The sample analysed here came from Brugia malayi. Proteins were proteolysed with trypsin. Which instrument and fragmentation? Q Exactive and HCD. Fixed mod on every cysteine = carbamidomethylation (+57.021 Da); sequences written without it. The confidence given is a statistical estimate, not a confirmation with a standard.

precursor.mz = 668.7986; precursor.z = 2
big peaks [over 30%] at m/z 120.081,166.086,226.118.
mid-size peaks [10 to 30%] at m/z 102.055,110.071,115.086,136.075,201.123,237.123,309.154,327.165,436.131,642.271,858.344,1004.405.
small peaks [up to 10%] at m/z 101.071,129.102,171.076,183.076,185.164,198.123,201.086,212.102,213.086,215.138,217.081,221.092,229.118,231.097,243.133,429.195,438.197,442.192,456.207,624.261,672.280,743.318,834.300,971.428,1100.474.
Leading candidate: TDPQTEADIEAF
Est. probability: 99%
Competing matches: none in contention
Elemental formula: C57H85N13O24 | Precursor error: -0.3 ppm | Explained intensity: 78% | Cleavages seen: 8 of 11 | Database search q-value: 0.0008 | Order not shown by the fragments: T1-D2, P3-Q4, T5-E6
Annotation:
imm F 120.081
y1 166.086
internal-PQ 226.118
y2 237.123
internal-PQTEAD 642.271
imm E 102.055
internal-DI-CO 201.123
internal-PQT 327.165
internal-PQT-H2O 309.154
b8 858.344
b9 971.428
b10 1100.474
b2 217.081
internal-PQTE 456.207
imm Q 101.071
internal-PQ-CO 198.123
b6 672.280
internal-IE 243.133
internal-DP 213.086
b7 743.318
b4 442.192
internal-DI 229.118
internal-IE-CO 215.138
internal-TE 231.097
internal-EA 201.086
internal-EA-H2O 183.076
internal-EADI 429.195